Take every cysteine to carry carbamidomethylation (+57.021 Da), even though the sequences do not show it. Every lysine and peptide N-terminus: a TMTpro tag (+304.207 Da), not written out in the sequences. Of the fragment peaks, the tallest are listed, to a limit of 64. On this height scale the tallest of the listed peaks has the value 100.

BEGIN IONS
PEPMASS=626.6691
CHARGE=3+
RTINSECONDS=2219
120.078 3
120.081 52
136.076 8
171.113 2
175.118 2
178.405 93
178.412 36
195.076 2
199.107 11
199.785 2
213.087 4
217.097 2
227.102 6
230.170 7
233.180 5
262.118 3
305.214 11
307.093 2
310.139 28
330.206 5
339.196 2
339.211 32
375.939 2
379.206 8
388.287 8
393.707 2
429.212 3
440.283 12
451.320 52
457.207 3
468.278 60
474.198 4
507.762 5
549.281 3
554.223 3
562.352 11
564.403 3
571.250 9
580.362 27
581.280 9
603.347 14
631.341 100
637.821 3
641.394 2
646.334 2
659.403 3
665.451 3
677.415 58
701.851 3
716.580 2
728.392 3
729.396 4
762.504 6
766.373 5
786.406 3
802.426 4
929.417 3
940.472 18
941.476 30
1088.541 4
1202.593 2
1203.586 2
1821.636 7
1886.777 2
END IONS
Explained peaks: 451.320: y(1); 580.362: y(2); 677.415: y(3); 339.211: y(3)++; 468.278: b(1); 631.341: b(2); 728.392: b(3); 940.472: b(5); 562.352: y(2)-H2O; 659.403: y(3)-H2O; 330.206: y(3)-H2O++; 440.283: a(1); 603.347: a(2); 199.107: int. PE-CO; 213.087: int. PD; 227.102: int. PE; 262.118: int. FN; 310.139: int. PPD; 457.207: int. PPDF; 474.198: int. PDFN; 571.250: int. PPDFN; 120.081: immonium F; 136.076: immonium Y; 305.214: tag ion
Best match: YYPPDFNPEK (0.99)
Modifications: only the fixed ones; Chemical formula: C77[13C]14H130N14[15N]4O24; Share of listed intensity explained: 65%; Cleavages seen: 7 of 9; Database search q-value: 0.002; Protein match: Probable splicing factor YJU2B (YJU2B, P13994); Position in protein: 10-19; Observed mass: 1876.985 Da; Order taken from the database: P4-D5, F6-N7

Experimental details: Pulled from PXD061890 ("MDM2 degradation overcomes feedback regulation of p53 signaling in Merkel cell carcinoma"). Sample: Homo sapiens. The enzyme used for digestion was trypsin. Peptides were fragmented with HCD and the spectra were recorded on Orbitrap Fusion Lumos.